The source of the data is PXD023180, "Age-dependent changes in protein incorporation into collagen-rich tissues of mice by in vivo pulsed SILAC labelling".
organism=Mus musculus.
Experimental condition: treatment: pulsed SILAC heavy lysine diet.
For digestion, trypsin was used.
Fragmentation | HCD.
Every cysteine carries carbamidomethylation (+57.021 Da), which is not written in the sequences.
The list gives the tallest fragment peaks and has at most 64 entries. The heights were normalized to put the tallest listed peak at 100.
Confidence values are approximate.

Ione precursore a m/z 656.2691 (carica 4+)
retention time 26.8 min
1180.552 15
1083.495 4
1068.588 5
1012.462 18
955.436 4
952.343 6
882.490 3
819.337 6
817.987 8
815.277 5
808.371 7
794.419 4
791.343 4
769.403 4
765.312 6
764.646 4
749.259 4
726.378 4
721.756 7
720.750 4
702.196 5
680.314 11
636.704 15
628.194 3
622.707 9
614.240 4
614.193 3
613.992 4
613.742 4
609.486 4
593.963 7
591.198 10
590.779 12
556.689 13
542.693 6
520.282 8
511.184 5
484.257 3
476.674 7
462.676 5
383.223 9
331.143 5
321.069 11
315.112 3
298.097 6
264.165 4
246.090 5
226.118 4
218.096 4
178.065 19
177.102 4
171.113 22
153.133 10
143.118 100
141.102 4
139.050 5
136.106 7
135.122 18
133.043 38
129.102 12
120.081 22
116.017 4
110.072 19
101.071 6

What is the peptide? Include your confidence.
AVCCEDHIHCCPAGFQCHTEK[+6.0201] - almost certain

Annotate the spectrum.
143.118 a2+; 133.043 immonium C(cam); 120.081 immonium F; 171.113 b2+; 110.072 immonium H; 1012.462 y8+; 135.122 y1-H2O+; 1180.552 y10+; 590.779 y10++; 321.069 internal-CC; 680.314 y5+; 153.133 y1+; 383.223 y3+; 817.987 y19+++; 520.282 y4+; 808.371 y6+; 721.756 b11++; 136.106 y1-NH3+; 819.337 y13++; 298.097 internal-HC; 101.071 immonium Q; 331.143 b3+; 613.992 y19++++ isotope; 226.118 internal-PAG; 264.165 y2-H2O+; 1083.495 y9+; 791.343 y6-NH3+; 764.646 y18+++; 955.436 y7+; 614.240 y19++++ 2nd isotope; 613.742 y19++++